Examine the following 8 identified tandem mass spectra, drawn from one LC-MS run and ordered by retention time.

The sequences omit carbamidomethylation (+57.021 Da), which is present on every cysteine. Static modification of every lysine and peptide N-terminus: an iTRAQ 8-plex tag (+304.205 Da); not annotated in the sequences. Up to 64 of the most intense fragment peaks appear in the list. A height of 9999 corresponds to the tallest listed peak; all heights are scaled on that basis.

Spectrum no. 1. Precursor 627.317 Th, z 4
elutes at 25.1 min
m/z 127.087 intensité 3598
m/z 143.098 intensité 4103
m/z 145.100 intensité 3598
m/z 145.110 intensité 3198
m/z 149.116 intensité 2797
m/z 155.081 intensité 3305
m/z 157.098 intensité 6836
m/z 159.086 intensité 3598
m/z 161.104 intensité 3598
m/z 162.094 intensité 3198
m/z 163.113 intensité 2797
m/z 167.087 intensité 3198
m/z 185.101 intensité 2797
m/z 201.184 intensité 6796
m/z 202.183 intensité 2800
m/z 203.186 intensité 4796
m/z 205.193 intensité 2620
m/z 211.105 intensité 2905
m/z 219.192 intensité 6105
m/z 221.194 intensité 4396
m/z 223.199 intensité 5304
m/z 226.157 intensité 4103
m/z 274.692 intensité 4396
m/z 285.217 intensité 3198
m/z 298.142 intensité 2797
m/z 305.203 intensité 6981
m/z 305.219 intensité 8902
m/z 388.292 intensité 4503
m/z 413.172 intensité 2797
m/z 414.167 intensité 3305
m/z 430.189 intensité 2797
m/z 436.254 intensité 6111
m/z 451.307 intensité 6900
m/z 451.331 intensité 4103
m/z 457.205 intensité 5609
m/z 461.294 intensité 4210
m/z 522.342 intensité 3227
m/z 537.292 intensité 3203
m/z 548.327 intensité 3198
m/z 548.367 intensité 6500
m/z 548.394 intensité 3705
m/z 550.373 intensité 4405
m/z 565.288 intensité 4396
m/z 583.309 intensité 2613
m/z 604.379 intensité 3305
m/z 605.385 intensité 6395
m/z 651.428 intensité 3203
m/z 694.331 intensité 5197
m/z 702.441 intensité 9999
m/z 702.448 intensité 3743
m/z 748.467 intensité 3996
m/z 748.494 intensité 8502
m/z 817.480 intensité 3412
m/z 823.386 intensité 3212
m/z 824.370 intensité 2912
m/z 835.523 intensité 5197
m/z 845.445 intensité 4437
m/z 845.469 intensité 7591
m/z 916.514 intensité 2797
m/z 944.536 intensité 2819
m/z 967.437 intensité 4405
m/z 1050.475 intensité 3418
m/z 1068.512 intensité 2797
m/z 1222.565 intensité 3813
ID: MEEESGTPGVPSGNGAPGPK
Estimated confidence: 0.99
Explained intensity: 21%
Peak labels:
274.692	y2++
436.254	b1
537.292	a2
548.367	y2
565.288	b2
605.385	y3
694.331	b3
702.448	y4
823.386	b4
944.536	y7
967.437	b6
1050.475	b7-H2O
1222.565	b9

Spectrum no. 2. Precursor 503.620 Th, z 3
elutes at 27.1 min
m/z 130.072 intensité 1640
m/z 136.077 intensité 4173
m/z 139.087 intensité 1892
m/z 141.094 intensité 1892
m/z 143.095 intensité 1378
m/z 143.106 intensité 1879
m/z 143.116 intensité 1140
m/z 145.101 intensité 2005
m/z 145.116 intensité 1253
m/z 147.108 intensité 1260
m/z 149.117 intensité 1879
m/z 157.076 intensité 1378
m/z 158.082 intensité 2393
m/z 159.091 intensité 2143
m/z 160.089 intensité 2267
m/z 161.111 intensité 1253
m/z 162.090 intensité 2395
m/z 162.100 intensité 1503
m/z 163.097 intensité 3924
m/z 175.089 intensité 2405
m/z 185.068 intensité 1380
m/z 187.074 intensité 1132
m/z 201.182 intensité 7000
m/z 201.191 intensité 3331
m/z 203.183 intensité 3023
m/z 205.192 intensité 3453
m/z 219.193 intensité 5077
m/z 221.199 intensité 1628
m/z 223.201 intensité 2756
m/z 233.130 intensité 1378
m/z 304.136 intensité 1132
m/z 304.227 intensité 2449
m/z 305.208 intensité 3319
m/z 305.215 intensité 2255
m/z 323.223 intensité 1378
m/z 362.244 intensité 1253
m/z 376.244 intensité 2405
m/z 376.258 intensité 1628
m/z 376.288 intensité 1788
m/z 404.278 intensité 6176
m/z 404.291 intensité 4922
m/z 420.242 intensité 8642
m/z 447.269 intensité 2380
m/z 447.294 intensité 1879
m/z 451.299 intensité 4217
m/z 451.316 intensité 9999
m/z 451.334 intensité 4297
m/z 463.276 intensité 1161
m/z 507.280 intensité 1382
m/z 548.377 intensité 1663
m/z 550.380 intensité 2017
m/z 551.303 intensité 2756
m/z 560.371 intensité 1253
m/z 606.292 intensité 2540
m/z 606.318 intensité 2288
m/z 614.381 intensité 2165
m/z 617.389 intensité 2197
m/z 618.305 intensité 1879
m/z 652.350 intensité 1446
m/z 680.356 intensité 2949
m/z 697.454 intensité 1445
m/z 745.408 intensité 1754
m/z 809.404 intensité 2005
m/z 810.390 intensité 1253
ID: AALGYDYK
Estimated confidence: 0.90
Explained intensity: 15%
Peak labels:
136.077	imm Y
376.244	b1
447.294	b2
451.316	y1
560.371	b3
614.381	y2
617.389	b4

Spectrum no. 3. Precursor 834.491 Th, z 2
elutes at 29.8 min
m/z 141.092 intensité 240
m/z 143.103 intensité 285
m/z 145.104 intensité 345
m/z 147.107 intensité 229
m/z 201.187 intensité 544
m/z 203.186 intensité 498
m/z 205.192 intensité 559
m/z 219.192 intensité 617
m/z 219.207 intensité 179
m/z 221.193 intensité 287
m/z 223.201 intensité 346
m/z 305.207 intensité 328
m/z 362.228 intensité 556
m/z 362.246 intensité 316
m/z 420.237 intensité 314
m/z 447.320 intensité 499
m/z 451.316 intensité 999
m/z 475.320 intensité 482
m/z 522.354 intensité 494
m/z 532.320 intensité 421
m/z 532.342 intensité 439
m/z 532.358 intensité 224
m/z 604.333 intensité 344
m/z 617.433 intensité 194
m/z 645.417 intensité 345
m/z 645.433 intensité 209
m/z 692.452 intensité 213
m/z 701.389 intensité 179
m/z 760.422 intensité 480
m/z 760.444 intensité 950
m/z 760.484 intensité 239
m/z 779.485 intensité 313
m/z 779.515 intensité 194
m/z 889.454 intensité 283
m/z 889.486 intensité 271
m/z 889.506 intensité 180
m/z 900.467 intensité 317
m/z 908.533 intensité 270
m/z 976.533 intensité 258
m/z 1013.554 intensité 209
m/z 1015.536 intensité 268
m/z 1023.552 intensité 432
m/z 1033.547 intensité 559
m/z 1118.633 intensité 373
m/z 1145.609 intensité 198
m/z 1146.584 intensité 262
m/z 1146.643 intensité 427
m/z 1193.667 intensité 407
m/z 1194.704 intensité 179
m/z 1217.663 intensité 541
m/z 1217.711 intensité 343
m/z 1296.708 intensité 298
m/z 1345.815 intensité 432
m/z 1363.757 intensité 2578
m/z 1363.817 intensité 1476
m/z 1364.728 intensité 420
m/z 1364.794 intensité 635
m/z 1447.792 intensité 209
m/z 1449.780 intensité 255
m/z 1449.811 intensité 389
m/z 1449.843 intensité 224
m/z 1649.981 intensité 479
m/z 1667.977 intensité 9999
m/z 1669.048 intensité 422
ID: GLGLDESGLAK
Estimated confidence: 0.99
Explained intensity: 52%
Peak labels:
362.228	b1
447.320	a2
451.316	y1
475.320	b2
522.354	y2
532.342	b3
645.417	b4
692.452	y4
760.444	b5
779.485	y5
889.486	b6
908.533	y6
976.533	b7
1015.536	b8-H2O
1023.552	y7
1033.547	b8
1118.633	y8-H2O
1146.643	b9
1193.667	y9
1217.663	b10
1667.977	parent

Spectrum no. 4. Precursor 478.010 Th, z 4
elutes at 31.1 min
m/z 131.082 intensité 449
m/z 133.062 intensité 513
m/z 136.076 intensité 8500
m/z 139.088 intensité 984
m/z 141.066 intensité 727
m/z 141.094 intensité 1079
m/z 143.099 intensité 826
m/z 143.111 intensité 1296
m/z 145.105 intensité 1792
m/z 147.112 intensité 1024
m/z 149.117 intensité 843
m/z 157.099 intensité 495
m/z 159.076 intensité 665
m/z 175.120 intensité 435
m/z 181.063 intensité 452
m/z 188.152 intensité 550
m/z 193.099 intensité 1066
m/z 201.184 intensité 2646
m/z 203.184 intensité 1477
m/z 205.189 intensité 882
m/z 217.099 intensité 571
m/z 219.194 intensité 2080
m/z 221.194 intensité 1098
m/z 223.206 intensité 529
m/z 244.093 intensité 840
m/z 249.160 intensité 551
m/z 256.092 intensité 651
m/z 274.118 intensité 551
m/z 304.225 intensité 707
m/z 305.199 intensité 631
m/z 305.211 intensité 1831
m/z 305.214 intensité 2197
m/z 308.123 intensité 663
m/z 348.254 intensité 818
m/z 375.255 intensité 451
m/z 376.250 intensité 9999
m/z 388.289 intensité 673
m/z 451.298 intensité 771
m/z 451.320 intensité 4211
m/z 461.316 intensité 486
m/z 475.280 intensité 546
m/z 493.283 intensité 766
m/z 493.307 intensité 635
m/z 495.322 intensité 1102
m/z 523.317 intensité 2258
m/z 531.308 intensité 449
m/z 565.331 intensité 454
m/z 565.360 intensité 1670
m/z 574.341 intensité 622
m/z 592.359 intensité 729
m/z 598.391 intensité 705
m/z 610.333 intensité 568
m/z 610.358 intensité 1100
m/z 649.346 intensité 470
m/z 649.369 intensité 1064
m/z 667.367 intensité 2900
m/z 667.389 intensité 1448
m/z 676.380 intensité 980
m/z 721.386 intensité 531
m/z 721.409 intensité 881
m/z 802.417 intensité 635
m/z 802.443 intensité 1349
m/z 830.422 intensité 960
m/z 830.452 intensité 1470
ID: AFSGYLGTDQNK
Estimated confidence: 0.99
Explained intensity: 52%
Peak labels:
131.082	int. GT-CO
136.076	imm Y
141.066	int. GT-H2O
159.076	int. GT
244.093	int. DQ
305.211	intact tag
308.123	int. SGY
348.254	a1
376.250	b1
451.320	y1
495.322	a2
523.317	b2
531.308	y7-H2O++
565.360	y2
610.358	b3
649.369	b4-H2O
667.367	b4
676.380	y3-NH3
802.443	a5
830.422	b5

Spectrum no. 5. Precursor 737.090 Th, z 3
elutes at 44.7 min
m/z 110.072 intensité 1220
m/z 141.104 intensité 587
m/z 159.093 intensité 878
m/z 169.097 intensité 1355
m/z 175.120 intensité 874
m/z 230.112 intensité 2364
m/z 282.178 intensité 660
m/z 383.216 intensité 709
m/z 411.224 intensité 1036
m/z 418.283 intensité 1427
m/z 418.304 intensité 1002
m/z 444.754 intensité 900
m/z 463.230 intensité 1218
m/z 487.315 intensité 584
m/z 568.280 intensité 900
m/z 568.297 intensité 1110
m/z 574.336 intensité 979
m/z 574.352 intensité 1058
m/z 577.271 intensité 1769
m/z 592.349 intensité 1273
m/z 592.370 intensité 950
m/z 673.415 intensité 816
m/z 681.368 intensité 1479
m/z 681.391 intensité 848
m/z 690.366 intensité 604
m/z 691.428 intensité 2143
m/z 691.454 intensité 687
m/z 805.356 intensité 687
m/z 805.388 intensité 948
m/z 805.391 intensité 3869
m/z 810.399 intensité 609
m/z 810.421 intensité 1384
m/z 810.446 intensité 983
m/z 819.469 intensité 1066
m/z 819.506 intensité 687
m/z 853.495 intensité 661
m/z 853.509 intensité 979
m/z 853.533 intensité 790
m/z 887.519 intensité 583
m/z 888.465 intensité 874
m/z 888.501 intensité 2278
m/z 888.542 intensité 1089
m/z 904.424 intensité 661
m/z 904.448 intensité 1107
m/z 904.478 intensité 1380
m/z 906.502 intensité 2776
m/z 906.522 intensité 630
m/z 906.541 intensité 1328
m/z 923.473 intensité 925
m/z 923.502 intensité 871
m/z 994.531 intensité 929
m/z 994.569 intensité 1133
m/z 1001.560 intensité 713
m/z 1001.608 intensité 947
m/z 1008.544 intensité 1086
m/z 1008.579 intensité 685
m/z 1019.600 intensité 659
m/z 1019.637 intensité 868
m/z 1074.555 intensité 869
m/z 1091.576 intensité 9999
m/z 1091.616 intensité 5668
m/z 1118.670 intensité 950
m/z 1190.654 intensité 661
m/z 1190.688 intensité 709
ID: ISSVQSIVPALEIANAHR
Estimated confidence: 0.99
Explained intensity: 41%
Peak labels:
110.072	imm H
175.120	y1
282.178	int. PAL
383.216	y3
411.224	int. PALE
418.304	b1
487.315	b2-H2O
568.297	y5
574.352	b3-H2O
592.370	b3
673.415	b4-H2O
681.368	y6
691.428	b4
810.421	y7
888.501	b6-H2O
906.522	b6
923.502	y8
994.531	y9
1001.608	b7-H2O
1019.600	b7
1074.555	y10-NH3
1091.576	y10
1118.670	b8
1190.654	y11

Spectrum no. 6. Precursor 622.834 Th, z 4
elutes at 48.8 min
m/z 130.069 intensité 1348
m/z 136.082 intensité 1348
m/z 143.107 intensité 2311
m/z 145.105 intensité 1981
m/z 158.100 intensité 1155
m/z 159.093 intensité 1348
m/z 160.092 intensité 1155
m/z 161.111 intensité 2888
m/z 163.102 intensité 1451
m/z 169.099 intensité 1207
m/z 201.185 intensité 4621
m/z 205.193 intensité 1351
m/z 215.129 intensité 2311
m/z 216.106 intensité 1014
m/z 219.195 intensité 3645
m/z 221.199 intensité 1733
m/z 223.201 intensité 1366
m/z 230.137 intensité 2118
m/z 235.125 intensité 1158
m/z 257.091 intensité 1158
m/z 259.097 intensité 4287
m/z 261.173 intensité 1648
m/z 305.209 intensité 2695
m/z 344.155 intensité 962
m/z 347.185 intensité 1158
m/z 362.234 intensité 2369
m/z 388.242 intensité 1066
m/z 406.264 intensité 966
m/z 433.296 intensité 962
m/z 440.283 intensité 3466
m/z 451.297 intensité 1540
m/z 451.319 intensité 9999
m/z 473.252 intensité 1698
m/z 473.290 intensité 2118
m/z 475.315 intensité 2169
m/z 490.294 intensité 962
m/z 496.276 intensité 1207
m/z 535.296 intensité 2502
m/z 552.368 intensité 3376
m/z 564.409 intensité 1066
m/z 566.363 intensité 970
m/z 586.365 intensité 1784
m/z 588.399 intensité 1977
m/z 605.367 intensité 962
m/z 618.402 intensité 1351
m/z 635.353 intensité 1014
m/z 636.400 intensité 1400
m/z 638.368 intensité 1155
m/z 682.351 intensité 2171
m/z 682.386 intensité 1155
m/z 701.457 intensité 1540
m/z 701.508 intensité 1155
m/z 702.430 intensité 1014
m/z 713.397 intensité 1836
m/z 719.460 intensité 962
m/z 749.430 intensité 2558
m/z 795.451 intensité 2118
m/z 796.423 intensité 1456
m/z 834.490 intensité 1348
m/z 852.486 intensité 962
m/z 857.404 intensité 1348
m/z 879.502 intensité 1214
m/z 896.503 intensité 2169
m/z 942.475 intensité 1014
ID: TEFLTFM(ox)NTELAAFTK
Estimated confidence: 0.90
Explained intensity: 18%
Peak labels:
406.264	b1
451.319	y1
535.296	b2
552.368	y2
795.451	b4
896.503	b5

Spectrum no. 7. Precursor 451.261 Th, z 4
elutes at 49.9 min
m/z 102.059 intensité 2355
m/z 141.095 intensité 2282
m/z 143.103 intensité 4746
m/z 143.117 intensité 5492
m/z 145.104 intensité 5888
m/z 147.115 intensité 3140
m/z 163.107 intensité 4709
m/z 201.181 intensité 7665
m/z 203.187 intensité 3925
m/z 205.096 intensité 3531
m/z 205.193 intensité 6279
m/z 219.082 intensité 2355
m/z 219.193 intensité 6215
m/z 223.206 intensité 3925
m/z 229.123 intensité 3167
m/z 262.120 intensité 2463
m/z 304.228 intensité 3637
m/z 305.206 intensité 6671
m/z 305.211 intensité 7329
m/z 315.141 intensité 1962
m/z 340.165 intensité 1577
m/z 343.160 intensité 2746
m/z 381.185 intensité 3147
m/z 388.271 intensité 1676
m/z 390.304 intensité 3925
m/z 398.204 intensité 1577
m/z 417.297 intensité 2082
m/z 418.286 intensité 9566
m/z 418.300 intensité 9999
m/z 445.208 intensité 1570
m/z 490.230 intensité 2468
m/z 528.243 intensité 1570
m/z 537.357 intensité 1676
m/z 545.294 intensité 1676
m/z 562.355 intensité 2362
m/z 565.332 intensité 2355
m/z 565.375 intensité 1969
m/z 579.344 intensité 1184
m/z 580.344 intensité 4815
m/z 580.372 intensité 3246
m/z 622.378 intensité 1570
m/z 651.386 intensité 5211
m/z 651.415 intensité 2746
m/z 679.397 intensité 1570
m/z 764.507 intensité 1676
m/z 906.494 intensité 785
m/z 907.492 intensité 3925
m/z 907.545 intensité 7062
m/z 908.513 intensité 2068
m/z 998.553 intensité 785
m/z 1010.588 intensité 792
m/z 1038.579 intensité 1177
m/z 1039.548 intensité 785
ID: IFGGLDMLAEK
Estimated confidence: 0.99
Explained intensity: 19%
Peak labels:
390.304	a1
418.300	b1
562.355	y2-H2O
565.375	b2
580.372	y2
622.378	b3
651.386	y3
651.415	a4
679.397	b4
1038.579	b7

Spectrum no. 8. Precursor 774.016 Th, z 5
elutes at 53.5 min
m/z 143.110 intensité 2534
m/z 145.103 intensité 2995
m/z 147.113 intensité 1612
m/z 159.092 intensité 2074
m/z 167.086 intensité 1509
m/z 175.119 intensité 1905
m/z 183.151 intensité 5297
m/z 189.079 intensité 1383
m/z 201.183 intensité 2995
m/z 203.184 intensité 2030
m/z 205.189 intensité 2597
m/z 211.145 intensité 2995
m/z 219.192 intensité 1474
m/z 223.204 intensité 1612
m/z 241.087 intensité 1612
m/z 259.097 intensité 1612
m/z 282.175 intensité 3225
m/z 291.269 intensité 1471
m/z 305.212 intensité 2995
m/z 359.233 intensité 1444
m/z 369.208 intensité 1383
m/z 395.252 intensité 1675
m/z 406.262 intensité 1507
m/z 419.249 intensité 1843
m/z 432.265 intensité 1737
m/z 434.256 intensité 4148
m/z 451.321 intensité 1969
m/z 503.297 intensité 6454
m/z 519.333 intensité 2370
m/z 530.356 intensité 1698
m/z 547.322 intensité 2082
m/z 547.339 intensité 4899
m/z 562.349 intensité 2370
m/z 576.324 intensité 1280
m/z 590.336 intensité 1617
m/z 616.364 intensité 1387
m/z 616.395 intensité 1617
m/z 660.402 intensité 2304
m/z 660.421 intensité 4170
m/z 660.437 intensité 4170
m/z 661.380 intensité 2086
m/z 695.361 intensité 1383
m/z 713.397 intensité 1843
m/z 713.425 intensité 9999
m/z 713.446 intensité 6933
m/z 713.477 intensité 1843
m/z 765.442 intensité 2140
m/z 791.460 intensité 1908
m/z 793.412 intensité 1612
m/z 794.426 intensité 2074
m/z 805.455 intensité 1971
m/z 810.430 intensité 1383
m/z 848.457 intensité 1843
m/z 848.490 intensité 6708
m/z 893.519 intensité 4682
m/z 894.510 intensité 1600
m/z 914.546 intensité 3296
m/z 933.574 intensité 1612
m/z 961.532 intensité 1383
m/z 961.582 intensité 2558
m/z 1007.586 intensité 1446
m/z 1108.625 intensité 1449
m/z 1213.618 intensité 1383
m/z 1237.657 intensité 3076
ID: ELLMGIFEMGWEKPSPIQEESIPIALSGR
Estimated confidence: 0.90
Explained intensity: 36%
Peak labels:
159.092	imm W
175.119	y1
305.212	intact tag
406.262	a1
432.265	y4
434.256	b1
503.297	y5
547.339	b2
660.421	b3
713.425	y7
791.460	b4
805.455	int. GWEK
848.490	b5
933.574	a6
961.582	b6
1108.625	b7
1237.657	b8

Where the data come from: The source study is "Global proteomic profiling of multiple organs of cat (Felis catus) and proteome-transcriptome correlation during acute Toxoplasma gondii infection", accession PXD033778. Organism of origin: Felis catus. Conditions of this sample: time: 7 days post-infection. The proteins had been digested by trypsin. Spectrometer: TripleTOF 5600.